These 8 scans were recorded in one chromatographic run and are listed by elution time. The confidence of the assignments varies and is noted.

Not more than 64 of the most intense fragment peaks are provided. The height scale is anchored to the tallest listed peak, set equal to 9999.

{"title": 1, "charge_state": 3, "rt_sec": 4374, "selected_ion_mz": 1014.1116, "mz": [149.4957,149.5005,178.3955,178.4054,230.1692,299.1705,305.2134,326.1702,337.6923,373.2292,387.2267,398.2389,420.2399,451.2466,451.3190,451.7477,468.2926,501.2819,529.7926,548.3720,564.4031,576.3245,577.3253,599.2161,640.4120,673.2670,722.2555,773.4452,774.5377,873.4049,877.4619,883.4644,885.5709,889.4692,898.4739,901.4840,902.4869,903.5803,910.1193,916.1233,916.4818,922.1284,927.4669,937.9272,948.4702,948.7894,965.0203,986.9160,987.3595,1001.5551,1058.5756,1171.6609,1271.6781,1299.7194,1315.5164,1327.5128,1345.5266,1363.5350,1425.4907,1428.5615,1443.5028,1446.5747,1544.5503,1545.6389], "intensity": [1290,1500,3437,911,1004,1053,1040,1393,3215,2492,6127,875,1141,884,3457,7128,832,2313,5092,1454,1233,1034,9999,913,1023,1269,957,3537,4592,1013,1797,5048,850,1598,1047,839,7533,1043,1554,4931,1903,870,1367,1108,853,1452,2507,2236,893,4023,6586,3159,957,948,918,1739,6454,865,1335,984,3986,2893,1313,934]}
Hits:
1) (tmtpro)-ASNPVEVGIQVTPEDDDC(cam)LS(ph)TSS(ph)R	20%
2) (tmtpro)-ASNPVEVGIQVTPEDDDC(cam)LSTS(ph)S(ph)R	20%
3) (tmtpro)-ASNPVEVGIQVTPEDDDC(cam)LS(ph)TS(ph)SR	20%
4) (tmtpro)-ASNPVEVGIQVTPEDDDC(cam)LS(ph)T(ph)SSR	10%
5) anything else	30%
Assigned peaks for the first candidate:
b3: 577.3253
b5: 773.4452
b6: 902.4869
b7: 1001.5551
b8: 1058.5756
b9: 1171.6609
b10: 1299.7194
y5-H3PO4: 599.2161
y8-H3PO4: 987.3595
y12-H3PO4: 1443.5028
y12-H3PO4^2: 722.2555
y13-H3PO4: 1544.5503
int(GIQ): 299.1705
int(PVE): 326.1702
int(VGIQ): 398.2389
intact tag: 305.2134

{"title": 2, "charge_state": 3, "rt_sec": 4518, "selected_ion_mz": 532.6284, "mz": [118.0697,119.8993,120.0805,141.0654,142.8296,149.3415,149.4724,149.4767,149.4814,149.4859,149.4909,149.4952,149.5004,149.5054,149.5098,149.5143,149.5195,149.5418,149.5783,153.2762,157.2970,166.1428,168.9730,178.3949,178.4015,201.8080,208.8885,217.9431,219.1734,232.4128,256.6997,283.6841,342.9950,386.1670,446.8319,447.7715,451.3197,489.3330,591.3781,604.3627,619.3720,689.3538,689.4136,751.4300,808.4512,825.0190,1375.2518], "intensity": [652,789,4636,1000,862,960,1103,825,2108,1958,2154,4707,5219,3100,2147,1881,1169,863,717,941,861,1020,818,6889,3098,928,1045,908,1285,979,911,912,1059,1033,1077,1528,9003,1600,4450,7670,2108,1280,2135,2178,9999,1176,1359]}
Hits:
1) (tmtpro)-LADFGVS(ph)AK(tmtpro)	99%
Formula: C57[13C]14H117N12[15N]4O22P
Precursor mass error: +1.0 ppm
Backbone bonds with an ion: 6 of 8
Residues whose order the peaks leave open: L1-A2, S7-A8
Assigned peaks:
y1: 451.3197
y3: 689.3538
b2: 489.3330
b3: 604.3627
b4: 751.4300
b5: 808.4512
y3-H3PO4: 591.3781
y6-H3PO4^2: 447.7715
immonium F: 120.0805

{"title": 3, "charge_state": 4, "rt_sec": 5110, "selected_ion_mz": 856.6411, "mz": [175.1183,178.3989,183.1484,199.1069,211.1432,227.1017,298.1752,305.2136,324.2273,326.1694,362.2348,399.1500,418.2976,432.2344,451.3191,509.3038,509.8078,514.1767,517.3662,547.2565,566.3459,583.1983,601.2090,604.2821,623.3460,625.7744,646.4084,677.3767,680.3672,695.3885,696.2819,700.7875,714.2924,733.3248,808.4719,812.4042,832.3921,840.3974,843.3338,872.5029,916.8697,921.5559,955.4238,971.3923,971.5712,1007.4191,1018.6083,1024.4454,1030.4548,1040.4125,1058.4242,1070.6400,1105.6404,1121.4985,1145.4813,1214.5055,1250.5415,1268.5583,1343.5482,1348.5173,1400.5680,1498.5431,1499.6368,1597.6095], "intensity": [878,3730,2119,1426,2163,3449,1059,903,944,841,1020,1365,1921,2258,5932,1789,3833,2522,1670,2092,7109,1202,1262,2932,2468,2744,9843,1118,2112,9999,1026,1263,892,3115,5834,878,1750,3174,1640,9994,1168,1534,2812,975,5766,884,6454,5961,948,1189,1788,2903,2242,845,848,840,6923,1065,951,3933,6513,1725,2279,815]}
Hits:
1) (tmtpro)-GFNGC(cam)DS(ph)PEPDGEDSLEQSPLLEDK(tmtpro)	99%
Formula: C129[13C]14H222N31[15N]4O57PS
Precursor mass error: -0.2 ppm
Backbone bonds with an ion: 14 of 24
Residues whose order the peaks leave open: S7-E9, P10-Q18
Assigned peaks:
y1: 451.3191
y2: 566.3459
y3: 695.3885
y4: 808.4719
y5: 921.5559
y6: 1018.6083
y6^2: 509.8078
y7: 1105.6404
b1: 362.2348
b2: 509.3038
b3: 623.3460
b4: 680.3672
b5: 840.3974
b6: 955.4238
b9: 1348.5173
y3-H2O: 677.3767
b7-H3PO4: 1024.4454
b8-H3PO4: 1121.4985
b9-H3PO4: 1250.5415
a5: 812.4042
int(PL-CO): 183.1484
int(PE-CO): 199.1069
int(PL): 211.1432
int(PE): 227.1017
int(SPL): 298.1752
int(PLL): 324.2273
int(EPDG): 399.1500
int(PDGED): 514.1767
int(PDGEDS): 601.2090
intact tag: 305.2136

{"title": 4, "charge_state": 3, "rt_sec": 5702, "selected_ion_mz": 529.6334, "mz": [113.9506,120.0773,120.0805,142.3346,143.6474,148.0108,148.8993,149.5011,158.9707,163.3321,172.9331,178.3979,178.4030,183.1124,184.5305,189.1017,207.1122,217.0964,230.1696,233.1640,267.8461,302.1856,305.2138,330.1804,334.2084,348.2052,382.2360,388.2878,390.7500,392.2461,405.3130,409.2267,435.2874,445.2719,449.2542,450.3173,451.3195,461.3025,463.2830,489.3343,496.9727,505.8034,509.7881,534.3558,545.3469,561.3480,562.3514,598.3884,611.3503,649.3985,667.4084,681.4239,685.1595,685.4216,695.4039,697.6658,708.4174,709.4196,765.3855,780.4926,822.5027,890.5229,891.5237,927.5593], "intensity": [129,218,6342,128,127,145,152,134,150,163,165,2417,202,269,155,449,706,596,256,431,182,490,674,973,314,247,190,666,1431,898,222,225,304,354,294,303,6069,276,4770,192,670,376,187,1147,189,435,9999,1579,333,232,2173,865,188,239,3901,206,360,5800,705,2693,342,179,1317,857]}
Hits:
1) (tmtpro)-SAVFLS(ph)FK(tmtpro)	99%
Formula: C60[13C]14H118N11[15N]4O20P
Precursor mass error: +1.1 ppm
Backbone bonds with an ion: 7 of 7
Residues whose order the peaks leave open: none
Assigned peaks:
y1: 451.3195
y2: 598.3884
y3: 765.3855
b1: 392.2461
b2: 463.2830
b3: 562.3514
b4: 709.4196
b5: 822.5027
y3-H3PO4: 667.4084
y3-H3PO4^2: 334.2084
y4-H3PO4: 780.4926
y4-H3PO4^2: 390.7500
y5-H3PO4: 927.5593
b2-H2O: 445.2719
b6-H3PO4: 891.5237
a2: 435.2874
a3: 534.3558
a4: 681.4239
precursor-H3PO4^3: 496.9727
immonium F: 120.0805
intact tag: 305.2138

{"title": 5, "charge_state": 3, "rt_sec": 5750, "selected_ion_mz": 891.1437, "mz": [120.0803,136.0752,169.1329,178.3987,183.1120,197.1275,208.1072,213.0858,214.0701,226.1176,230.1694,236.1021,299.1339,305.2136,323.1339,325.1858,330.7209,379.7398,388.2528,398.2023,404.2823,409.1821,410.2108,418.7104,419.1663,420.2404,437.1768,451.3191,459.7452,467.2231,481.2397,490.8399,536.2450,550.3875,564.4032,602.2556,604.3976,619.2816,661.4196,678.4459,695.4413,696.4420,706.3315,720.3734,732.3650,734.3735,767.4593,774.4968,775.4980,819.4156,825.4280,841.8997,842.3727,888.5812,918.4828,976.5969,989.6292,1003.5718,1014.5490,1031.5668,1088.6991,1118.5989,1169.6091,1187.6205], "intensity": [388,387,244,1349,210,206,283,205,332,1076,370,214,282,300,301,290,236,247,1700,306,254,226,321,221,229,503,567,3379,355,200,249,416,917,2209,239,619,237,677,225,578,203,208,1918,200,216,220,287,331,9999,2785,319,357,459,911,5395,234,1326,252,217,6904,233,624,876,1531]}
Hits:
1) (tmtpro)-DNGDLVLSS(ph)PSNVTLPQVK(tmtpro)	90%
2) (tmtpro)-DNGDLVLSSPS(ph)NVTLPQVK(tmtpro)	10%
Formula: C101[13C]14H194N25[15N]4O40P
Precursor mass error: -1.3 ppm
Backbone bonds with an ion: 13 of 18
Residues whose order the peaks leave open: N2-D4, S9-N12
Assigned peaks for the first candidate:
y1: 451.3191
y2: 550.3875
y3: 678.4459
y4: 775.4980
y4^2: 388.2528
y5: 888.5812
y6: 989.6292
y7: 1088.6991
b1: 420.2404
b4: 706.3315
b5: 819.4156
b6: 918.4828
b7: 1031.5668
b8: 1118.5989
y3-NH3: 661.4196
y4-NH3^2: 379.7398
b7-NH3: 1014.5490
b9-H3PO4: 1187.6205
a7: 1003.5718
int(PQ): 226.1176
int(PSN): 299.1339
int(PQV): 325.1858
int(PSNV): 398.2023
intact tag: 305.2136

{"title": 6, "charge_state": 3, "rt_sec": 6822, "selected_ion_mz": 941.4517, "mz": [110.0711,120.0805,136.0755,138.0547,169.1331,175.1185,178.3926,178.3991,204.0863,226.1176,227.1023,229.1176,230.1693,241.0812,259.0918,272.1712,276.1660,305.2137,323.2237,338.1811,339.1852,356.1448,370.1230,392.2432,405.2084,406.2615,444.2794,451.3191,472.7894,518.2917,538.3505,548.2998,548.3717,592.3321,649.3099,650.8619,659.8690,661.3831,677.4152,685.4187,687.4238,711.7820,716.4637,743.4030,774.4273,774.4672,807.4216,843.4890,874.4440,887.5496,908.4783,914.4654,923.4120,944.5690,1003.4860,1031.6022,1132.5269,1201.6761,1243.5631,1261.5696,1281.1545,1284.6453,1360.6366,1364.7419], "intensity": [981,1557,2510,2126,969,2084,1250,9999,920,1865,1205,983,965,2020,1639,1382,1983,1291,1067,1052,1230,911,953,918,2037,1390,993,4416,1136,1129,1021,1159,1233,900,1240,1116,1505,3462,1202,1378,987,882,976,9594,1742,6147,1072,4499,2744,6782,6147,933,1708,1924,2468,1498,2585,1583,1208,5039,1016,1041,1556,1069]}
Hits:
1) (tmtpro)-ENLLIGSTS(ph)YVEEEMPQIETR	55%
2) (tmtpro)-ENLLIGST(ph)SYVEEEMPQIETR	35%
Assigned peaks for the first candidate:
y1: 175.1185
y2: 276.1660
y3: 405.2084
y4: 518.2917
y6: 743.4030
y7: 874.4440
y8: 1003.4860
y9: 1132.5269
y10: 1261.5696
y11: 1360.6366
b2: 548.2998
b3: 661.3831
b4: 774.4672
b5: 887.5496
b6: 944.5690
b7: 1031.6022
y10-H2O: 1243.5631
b9-H3PO4: 1201.6761
b10-H3PO4: 1364.7419
a1: 406.2615
int(PQ): 226.1176
int(VE): 229.1176
int(EE-H2O): 241.0812
int(EE): 259.0918
immonium Y: 136.0755
intact tag: 305.2137

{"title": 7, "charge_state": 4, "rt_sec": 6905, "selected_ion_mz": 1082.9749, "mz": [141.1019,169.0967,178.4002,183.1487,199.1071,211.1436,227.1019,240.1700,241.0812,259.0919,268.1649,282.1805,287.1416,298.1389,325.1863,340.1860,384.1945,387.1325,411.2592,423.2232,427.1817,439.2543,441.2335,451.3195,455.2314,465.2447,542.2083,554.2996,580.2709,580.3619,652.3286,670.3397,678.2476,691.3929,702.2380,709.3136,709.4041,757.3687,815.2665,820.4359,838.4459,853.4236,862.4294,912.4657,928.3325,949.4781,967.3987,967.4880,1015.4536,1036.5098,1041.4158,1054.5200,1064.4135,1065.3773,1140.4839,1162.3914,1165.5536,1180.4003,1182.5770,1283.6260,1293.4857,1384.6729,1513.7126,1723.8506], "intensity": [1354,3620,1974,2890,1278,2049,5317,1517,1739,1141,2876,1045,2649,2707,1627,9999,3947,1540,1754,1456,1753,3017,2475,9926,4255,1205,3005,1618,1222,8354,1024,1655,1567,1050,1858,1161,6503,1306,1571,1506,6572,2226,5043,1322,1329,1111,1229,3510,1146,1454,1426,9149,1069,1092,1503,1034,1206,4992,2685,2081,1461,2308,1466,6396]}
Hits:
1) (ac)-MLPAVGS(ph)ADEEEDPAEEDC(cam)PELVPIETTQSEEEEK(tmtpro)	90%
Formula: C171[13C]7H280N39[15N]2O77PS2
Precursor mass error: +2.2 ppm
Backbone bonds with an ion: 15 of 34
Residues whose order the peaks leave open: M1-L2, G6-V23, P24-I25
Assigned peaks:
y1: 451.3195
y2: 580.3619
y3: 709.4041
y4: 838.4459
y5: 967.4880
y6: 1054.5200
y7: 1182.5770
y8: 1283.6260
y9: 1384.6729
y10: 1513.7126
y10^2: 757.3687
y12: 1723.8506
y12^2: 862.4294
b2: 287.1416
b3: 384.1945
b4: 455.2314
b5: 554.2996
y3-H2O: 691.3929
y4-H2O: 820.4359
y5-H2O: 949.4781
y6-H2O: 1036.5098
y7-NH3: 1165.5536
y12-H2O^2: 853.4236
int(PA-CO): 141.1019
int(PA): 169.0967
int(LP-CO): 183.1487
int(PE-CO): 199.1071
int(LP): 211.1436
int(PE): 227.1019
int(EE-H2O): 241.0812
int(EE): 259.0919
int(PAV): 268.1649
int(LPA): 282.1805
int(PAE): 298.1389
int(PAVG): 325.1863
int(PEL): 340.1860
int(C(cam)PE): 387.1325
int(PAEE): 427.1817
int(PELV): 439.2543
int(PIET): 441.2335
int(PAEED): 542.2083
int(PIETTQ): 670.3397
int(PAEEDC(cam)): 702.2380

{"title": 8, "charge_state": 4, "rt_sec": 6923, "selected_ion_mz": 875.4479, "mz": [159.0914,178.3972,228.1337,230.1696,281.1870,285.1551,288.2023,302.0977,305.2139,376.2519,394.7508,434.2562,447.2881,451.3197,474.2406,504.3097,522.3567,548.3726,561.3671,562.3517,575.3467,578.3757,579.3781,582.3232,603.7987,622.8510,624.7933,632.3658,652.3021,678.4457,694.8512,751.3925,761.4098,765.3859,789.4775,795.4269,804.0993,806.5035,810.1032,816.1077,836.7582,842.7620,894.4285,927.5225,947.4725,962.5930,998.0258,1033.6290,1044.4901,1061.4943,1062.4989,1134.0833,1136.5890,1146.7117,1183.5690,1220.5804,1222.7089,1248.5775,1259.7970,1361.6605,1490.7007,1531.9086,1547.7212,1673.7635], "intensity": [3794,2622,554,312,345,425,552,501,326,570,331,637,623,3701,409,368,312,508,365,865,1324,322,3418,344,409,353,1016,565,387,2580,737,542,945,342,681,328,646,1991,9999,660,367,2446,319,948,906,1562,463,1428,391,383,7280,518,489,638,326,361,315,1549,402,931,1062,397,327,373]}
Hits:
1) (tmtpro)-AAGAGEDADWLEGGS(ph)PVSGQLLAGVQVQK(tmtpro)	95%
Formula: C137[13C]14H243N36[15N]4O52P
Precursor mass error: -1.8 ppm
Backbone bonds with an ion: 21 of 28
Residues whose order the peaks leave open: D7-A8, G14-V17, S18-Q20, G24-V25
Assigned peaks:
y1: 451.3197
y2: 579.3781
y3: 678.4457
y4: 806.5035
y6: 962.5930
y7: 1033.6290
y8: 1146.7117
y9: 1259.7970
y12: 1531.9086
b1: 376.2519
b2: 447.2881
b3: 504.3097
b4: 575.3467
b5: 632.3658
b6: 761.4098
b8: 947.4725
b9: 1062.4989
b10: 1248.5775
b11: 1361.6605
b12: 1490.7007
b13: 1547.7212
y2-H2O: 561.3671
y2-NH3: 562.3517
y4-NH3: 789.4775
b9-H2O: 1044.4901
b15-H3PO4: 1673.7635
a10: 1220.5804
int(VQ): 228.1337
int(GVQ): 285.1551
int(GED): 302.0977
int(PVSGQL): 582.3232
immonium W: 159.0914
intact tag: 305.2139

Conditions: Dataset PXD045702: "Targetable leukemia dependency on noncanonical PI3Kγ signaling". The sample analysed here came from Homo sapiens. The study examines the dependency of acute leukemia cells on noncanonical PI3Kγ signaling, including PAK1 as a substrate, and the effects of the PI3Kγ inhibitor eganelisib. These runs are two injections of one TMTpro-18plex multiplexed phosphopeptide-enriched sample, so the conditions are mixed within each run. The sample: extract: phosphopeptide enrichment (Fe-NTA). Enzyme: trypsin. Note that the data were acquired on Orbitrap Fusion Lumos with HCD fragmentation.